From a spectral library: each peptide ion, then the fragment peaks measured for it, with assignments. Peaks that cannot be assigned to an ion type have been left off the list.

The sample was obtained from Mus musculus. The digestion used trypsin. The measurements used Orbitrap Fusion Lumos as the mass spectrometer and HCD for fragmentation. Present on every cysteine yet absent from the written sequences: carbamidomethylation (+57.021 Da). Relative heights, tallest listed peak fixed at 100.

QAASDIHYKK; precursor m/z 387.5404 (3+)
110.0711 (53) <immonium H>
129.1019 (91) <y1-H2O>
130.0862 (34) <y1-NH3>
131.0810 (14) <int(AS-CO)>
136.0753 (16) <immonium Y>
147.1125 (40) <y1>
159.0760 (11) <int(AS)>
172.1073 (10) <a2>
182.0919 (20) <b2-H2O>
183.0760 (17) <b2-NH3>
251.1494 (21) <int(IH)>
253.1285 (11) <b3-H2O>
256.0924 (11) <int(ASD-H2O)>
257.1964 (12) <y2-H2O>
273.1334 (12) <int(HY-CO)>
274.1032 (12) <int(ASD)>
275.2083 (18) <y2>
288.1685 (35) <y4++>
292.1659 (31) <int(YK)>
301.1296 (36) <int(HY)>
340.1608 (10) <b4-H2O>
344.7110 (35) <y5++>
353.1699 (15) <b7-H2O++>
366.1771 (10) <int(DIH)>
381.5364 (17) <precursor-H2O+++>
402.2249 (13) <y6++>
414.2163 (10) <int(IHY)>
429.2243 (14) <int(HYK)>
436.7339 (12) <y7-H2O++>
438.2717 (42) <y3>
445.7410 (73) <y7++>
453.2090 (18) <int(SDIH)>
455.1876 (100) <b5-H2O>
472.2559 (14) <y8-H2O++>
481.2594 (43) <y8++>
507.7577 (14) <b9++>
568.2736 (22) <b6-H2O>
575.3287 (50) <y4>
688.4152 (17) <y5>
803.4423 (14) <y6>
890.4731 (16) <y7>
ID confidence: 99%